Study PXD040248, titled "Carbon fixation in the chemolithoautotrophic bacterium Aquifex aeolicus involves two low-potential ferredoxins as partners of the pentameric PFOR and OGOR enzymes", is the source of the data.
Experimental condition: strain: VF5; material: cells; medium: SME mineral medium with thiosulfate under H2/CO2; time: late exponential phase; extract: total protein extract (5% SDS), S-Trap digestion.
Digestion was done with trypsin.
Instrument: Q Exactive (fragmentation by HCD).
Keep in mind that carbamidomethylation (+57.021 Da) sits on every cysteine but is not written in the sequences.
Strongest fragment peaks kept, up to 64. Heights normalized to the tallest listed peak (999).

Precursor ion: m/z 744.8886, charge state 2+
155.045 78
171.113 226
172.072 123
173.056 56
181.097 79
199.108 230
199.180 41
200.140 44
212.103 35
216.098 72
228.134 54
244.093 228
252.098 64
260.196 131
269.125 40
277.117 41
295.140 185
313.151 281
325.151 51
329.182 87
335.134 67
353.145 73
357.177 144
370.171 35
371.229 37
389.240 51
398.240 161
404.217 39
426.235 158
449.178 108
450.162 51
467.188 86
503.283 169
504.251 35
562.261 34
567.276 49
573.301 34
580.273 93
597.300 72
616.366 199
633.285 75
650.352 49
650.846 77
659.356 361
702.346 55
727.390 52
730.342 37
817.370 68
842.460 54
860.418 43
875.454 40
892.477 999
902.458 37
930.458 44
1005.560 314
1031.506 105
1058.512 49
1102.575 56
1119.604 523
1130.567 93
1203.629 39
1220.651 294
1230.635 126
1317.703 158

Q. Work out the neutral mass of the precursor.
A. Multiplying (m/z − 1.00728) by 2 gives a neutral mass of 1487.763 Da.

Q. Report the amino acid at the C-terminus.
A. Lysine, written K.

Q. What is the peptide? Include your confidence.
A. GNPTNIFELNEIK
Certainty: 0.99

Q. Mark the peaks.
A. b2-NH3 155.05, PT-CO internal 171.11, b2 172.07, PT-H2O internal 181.10, PT internal 199.11, NI-CO internal 200.14, NP internal 212.10, TN internal 216.10, NI internal 228.13, NE internal 244.09, b3-NH3 252.10, y2 260.20, b3 269.13, FE internal 277.12, NPT-H2O internal 295.14, NPT internal 313.15, TNI internal 329.18, b4-NH3 353.15, ELN internal 357.18, b4 370.17, y3-H2O 371.23, y3 389.24, PTNI internal 426.24, b5-NH3 467.19, y4 503.28, PTNIF internal 573.30, b6-NH3 580.27, b6 597.30, y5 616.37, y11-H2O++ 650.35, y11-NH3++ 650.85, y11++ 659.36, PTNIFE internal 702.35, y7-NH3 875.45, y7 892.48, y8 1005.56, y9-NH3 1102.58, y9 1119.60, y10-NH3 1203.63, y10 1220.65, y11 1317.70

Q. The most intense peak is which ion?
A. At m/z 892.477 the ion is y7, which denotes the last 7 residues (FELNEIK), charge 1+.

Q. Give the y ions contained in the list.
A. y2, y3, y4, y5, y7, y8, y9, y10 and y11.

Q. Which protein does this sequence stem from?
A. Ribonucleoside-diphosphate reductase subunit beta (nrdB, O67475), residues 31 to 43.